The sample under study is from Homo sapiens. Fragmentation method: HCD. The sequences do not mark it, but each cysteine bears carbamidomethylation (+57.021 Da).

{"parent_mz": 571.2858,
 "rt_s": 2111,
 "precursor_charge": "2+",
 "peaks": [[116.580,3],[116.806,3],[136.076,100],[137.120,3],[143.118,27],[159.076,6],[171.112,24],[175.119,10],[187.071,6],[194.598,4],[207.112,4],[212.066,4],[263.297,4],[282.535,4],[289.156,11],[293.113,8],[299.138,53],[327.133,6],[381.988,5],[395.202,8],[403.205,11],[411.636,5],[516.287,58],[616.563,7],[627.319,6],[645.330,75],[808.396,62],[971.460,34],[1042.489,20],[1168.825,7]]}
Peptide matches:
#1 VAYYELNNR, probability 99%
Modifications: none
Calculated mass: 1140.5564 Da
Precursor mass error: +0.6 ppm
From protein: Mothers against decapentaplegic homolog 9 (SMAD9, O15198)
Protein positions: 276-284
Order taken from the database: none
Labelled peaks:
175.119 y1
403.205 y3
516.287 y4
645.330 y5
808.396 y6
971.460 y7
1042.489 y8
171.112 b2
627.319 y5-H2O
143.118 a2
293.113 internal YE
299.138 internal YY-CO
327.133 internal YY
136.076 immonium Y